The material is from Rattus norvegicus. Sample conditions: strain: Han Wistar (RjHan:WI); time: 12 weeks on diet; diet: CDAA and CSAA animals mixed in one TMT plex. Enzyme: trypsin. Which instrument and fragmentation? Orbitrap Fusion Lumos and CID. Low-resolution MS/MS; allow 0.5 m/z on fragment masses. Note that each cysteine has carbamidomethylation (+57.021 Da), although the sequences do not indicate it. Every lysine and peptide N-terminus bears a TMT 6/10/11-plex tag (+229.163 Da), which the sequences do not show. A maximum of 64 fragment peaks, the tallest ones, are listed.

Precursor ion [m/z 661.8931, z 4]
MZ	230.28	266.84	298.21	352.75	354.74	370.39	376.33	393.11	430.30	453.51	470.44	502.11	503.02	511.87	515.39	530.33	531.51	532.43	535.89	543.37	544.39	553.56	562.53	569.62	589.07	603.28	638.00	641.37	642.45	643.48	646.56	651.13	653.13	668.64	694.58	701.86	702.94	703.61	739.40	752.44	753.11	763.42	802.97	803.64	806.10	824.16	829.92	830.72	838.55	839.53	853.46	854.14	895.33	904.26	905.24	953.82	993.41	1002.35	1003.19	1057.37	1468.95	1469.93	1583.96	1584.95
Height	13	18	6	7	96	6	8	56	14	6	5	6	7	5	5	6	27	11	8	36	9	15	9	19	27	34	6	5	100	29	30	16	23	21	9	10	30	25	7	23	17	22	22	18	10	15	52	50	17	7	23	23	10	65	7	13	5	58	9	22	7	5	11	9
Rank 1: AEIVPVTTTVLDDKGDRK
Estimated probability: 0.99
Modified residues: only the fixed ones; Error: +0.7 ppm; Bonds covered: 15 of 17; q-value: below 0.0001; Residues whose order the peaks leave open: A1-E2, G15-D16
Identified fragments:
266.84: y2++
352.75: y4++
370.39: b5++
376.33: y1
430.30: b2
470.44: b7++
502.11: y9+++
531.51: y5++
535.89: y10+++
543.37: b3
544.39: b3 iso1
562.53: b9-H2O++
569.62: y11+++
589.07: y6++
603.28: y12+++
642.45: b4
643.48: b4 iso1
646.56: y7++
668.64: b11-H2O++ or y14+++
701.86: y15+++
702.94: y8++
739.40: b5
752.44: y9++
802.97: y10++
838.55: b6
839.53: b6 iso1
853.46: y11++
904.26: y12++
953.82: y13++
1002.35: y14++
1057.37: b16++
1468.95: b12
1469.93: b12 iso1
1583.96: b13
1584.95: b13 iso1